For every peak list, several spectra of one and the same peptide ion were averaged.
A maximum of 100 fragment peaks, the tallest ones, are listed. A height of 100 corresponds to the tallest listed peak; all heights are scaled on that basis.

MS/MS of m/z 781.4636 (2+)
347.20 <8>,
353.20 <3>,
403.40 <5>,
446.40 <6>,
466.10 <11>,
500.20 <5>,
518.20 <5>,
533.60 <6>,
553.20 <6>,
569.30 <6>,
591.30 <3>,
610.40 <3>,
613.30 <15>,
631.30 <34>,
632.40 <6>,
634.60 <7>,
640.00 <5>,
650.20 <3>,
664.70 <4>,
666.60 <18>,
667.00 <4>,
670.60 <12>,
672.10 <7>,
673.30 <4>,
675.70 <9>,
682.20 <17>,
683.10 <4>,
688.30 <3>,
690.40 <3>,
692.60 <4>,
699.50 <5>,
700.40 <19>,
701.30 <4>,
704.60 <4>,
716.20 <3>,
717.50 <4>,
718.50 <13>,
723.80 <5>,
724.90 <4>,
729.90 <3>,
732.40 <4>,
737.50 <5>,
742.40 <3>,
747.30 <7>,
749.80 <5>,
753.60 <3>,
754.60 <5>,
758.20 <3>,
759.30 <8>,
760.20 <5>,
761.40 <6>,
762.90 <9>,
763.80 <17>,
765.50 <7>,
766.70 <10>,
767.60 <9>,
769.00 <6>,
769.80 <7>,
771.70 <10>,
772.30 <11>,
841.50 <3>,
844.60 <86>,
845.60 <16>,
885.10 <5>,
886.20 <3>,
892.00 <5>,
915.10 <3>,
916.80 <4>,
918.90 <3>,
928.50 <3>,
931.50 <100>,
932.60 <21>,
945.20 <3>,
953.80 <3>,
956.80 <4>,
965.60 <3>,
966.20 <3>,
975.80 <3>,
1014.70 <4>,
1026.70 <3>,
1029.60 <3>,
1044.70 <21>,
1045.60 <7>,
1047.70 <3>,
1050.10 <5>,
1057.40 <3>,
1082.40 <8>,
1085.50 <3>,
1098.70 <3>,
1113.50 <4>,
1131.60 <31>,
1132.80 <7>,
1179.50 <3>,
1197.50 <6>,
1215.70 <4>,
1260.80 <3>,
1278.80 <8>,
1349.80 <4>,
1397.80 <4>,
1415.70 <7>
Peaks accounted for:
- 347.20: y3
- 446.40: y4
- 466.10: y9²⁺
- 518.20: b5
- 613.30: b6-H2O
- 631.30: b6
- 632.40: b6+i
- 666.60: y13-H2O²⁺
- 675.70: y13²⁺
- 700.40: b7-H2O
- 701.30: b7-H2O+i
- 718.50: b7
- 772.30: precursor-H2O²⁺
- 844.60: y8
- 845.60: y8+i
- 928.50: b9
- 931.50: y9
- 932.60: y9+i
- 1026.70: y10-H2O
- 1029.60: b10
- 1044.70: y10
- 1045.60: y10+i
- 1098.70: b11-H2O
- 1131.60: y11
- 1215.70: b12
- 1260.80: y12-H2O
- 1278.80: y12
- 1349.80: y13
- 1397.80: b14-H2O
- 1415.70: b14
Candidate: VLAFSLSPITSVTVK - 99%
Modified residues: none; Bonds covered: 11 of 14

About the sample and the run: Biological source: Rattus norvegicus. Fragment ions were generated by CID. The fragment scans are low resolution (about ±0.5 m/z).